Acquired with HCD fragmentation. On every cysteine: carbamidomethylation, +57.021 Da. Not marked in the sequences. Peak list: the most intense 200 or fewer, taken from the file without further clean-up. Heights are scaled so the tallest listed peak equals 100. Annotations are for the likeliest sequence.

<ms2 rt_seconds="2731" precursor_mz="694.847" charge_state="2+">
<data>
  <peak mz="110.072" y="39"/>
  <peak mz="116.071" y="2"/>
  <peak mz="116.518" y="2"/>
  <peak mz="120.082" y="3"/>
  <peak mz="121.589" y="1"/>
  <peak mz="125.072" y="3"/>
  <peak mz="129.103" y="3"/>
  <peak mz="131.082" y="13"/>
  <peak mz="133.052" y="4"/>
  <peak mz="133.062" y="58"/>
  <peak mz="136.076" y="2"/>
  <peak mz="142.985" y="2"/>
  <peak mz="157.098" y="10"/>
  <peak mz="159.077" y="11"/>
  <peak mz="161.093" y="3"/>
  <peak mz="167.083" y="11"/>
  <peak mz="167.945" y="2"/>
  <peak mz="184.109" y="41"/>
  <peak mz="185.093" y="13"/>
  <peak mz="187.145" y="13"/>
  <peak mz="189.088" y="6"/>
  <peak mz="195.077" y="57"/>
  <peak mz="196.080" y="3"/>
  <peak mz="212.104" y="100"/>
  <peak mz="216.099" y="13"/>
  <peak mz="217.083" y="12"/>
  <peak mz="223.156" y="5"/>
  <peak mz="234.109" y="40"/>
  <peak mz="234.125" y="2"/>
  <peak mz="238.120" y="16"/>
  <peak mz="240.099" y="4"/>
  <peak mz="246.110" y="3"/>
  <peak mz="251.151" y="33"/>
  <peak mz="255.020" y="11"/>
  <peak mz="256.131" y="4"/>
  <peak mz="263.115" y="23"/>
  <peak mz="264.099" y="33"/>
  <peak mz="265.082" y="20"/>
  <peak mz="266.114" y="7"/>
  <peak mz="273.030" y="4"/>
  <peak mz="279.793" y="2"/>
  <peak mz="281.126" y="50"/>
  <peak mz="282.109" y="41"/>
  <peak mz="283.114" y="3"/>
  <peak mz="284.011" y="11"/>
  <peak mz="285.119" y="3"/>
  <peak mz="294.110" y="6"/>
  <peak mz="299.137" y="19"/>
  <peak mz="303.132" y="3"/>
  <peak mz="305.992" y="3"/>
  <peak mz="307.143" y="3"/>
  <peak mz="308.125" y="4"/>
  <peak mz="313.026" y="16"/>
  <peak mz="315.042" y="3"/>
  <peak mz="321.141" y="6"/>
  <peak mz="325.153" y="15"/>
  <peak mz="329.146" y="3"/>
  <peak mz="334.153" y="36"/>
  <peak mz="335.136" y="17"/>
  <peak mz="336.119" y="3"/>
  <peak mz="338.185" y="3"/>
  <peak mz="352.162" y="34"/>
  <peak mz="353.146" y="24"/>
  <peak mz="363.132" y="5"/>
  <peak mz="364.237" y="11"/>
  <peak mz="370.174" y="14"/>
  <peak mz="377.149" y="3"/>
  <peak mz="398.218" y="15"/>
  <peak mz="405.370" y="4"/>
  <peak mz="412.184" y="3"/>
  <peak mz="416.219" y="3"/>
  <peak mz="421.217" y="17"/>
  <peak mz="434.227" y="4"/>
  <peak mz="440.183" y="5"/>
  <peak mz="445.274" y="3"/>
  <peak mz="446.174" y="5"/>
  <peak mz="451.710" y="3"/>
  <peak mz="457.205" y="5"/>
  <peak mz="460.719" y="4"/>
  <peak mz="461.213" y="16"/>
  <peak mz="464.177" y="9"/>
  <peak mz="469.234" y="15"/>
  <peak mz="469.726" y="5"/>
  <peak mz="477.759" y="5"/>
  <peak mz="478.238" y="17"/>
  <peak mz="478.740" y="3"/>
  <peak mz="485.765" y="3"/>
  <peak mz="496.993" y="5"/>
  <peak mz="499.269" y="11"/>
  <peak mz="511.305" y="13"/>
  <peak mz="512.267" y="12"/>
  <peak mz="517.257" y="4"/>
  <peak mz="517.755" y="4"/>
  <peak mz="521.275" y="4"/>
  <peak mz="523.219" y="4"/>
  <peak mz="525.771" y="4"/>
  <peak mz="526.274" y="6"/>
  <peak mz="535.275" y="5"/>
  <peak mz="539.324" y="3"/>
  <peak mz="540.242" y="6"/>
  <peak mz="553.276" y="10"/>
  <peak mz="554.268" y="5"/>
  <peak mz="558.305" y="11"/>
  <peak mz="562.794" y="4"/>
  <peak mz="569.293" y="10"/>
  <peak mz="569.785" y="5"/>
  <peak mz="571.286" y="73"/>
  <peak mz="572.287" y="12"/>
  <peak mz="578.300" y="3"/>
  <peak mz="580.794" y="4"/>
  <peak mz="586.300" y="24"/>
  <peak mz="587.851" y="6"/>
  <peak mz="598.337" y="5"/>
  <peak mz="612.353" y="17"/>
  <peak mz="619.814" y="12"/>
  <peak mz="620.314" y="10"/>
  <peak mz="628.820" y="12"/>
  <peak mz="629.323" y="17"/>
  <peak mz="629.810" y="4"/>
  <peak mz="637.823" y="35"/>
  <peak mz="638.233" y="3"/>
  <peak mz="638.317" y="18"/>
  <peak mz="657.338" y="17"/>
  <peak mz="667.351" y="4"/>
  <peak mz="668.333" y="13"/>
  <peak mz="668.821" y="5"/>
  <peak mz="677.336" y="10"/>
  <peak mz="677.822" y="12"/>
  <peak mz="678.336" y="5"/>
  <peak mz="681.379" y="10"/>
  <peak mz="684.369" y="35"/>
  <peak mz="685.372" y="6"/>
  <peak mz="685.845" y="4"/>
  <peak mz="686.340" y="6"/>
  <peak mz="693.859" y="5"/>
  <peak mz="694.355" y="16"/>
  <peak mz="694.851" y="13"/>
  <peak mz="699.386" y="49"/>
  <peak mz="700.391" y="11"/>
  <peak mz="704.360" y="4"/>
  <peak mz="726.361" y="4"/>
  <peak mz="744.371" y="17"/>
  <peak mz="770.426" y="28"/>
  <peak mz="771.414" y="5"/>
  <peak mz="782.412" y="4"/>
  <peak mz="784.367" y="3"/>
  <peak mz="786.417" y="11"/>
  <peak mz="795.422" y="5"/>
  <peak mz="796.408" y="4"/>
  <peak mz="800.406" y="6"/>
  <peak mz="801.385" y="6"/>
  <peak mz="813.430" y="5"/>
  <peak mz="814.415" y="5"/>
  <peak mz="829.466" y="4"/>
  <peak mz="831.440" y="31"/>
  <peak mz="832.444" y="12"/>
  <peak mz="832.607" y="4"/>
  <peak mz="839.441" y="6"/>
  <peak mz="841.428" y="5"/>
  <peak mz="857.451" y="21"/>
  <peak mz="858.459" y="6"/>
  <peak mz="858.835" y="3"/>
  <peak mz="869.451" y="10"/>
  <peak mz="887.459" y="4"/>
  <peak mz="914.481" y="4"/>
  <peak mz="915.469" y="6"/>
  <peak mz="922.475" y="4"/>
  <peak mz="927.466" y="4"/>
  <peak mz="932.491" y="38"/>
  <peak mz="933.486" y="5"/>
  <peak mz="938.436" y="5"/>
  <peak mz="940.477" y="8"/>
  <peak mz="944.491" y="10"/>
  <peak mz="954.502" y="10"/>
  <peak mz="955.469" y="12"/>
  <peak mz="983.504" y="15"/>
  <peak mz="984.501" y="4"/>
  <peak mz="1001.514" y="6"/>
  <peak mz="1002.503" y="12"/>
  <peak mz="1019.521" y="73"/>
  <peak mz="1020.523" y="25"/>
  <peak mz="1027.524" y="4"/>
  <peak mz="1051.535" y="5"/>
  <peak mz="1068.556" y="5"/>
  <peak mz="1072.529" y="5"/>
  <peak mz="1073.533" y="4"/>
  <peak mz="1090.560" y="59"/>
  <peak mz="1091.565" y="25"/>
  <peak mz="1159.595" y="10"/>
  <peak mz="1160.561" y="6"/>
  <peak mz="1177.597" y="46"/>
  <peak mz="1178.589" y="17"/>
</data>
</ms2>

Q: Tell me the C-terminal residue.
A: Asparagine, written N.

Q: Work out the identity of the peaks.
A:
y1 +N: 133.062
y2 +T: 234.109
y3 +S: 321.141
y4 +L: 434.227
y5 +H: 571.286
y6 +L: 684.369
y7 +F: 831.440
y7^2+: 416.219
y8 +T: 932.491
y9 +S: 1019.521
y10 +A: 1090.560
y11 +S: 1177.597
y12^2+ +P: 637.823
b2 +NP: 212.104
b3 +S: 299.137
b4 +A: 370.174
b5 +S: 457.205
b9: 955.469
b9^2+: 478.238
b10 +L: 1068.556
b11^2+ +S: 578.300
b12^2+ +T: 628.820
y2-H2O: 216.099
y2-NH3: 217.083
y3-H2O: 303.132
y5-H2O: 553.276
y6-NH3: 667.351
y7-H2O: 813.430
y7-NH3: 814.415
y8-H2O: 914.481
y8-NH3: 915.469
y9-H2O: 1001.514
y9-NH3: 1002.503
y11-NH3: 1160.561
b2-NH3: 195.077
b3-H2O: 281.126
b3-NH3: 282.109
b4-H2O: 352.162
b4-NH3: 353.146
b5-NH3: 440.183
b6-H2O: 540.242
b8-H2O: 800.406
b8-NH3: 801.385
b9-NH3: 938.436
b9-H2O^2+: 469.234
b9-NH3^2+: 469.726
b10-NH3: 1051.535
b10-H2O^2+: 525.771
b11-H2O^2+: 569.293
b11-NH3^2+: 569.785
b12-H2O^2+: 619.814
a2: 184.109
prec-H2O^2+: 685.845
prec-NH3^2+: 686.340
prec^2+: 694.851
int. SA-CO: 131.082
int. PS-CO: 157.098
int. SA: 159.077
int. ST-CO: 161.093
int. PS-H2O: 167.083
int. PS: 185.093
int. ST: 189.088
int. LH-CO: 223.156
int. PSA-H2O: 238.120
int. SAS: 246.110
int. LH: 251.151
int. PSA: 256.131
int. HLS: 338.185
int. LHL: 364.237
int. FLH: 398.218
int. TFLH: 499.269
int. FLHL: 511.305
imm. H: 110.072
imm. F: 120.082
b2-NH3 M+1: 196.080
b3-NH3 M+1: 283.114
b9^2+ M+1: 478.740
y5 M+1: 572.287
b12-H2O^2+ M+1: 620.314
b12^2+ M+1: 629.323
y6 M+1: 685.372
y7 M+1: 832.444
y8 M+1: 933.486
y9 M+1: 1020.523
y10 M+1: 1091.565

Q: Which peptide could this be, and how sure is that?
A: NPSASTFLHLSTN, 99%

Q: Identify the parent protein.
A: Hyaluronidase-2 (HYAL2, Q12891), residues 380 to 392.

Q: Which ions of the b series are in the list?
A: b2, b3, b4, b5, b9, b10, b11 and b12.

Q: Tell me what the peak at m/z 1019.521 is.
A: m/z 1019.521 represents y9, namely the last 9 residues (STFLHLSTN), charge 1+.

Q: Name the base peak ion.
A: The m/z 212.104 peak is b2, meaning the first 2 residues (NP), charge 1+.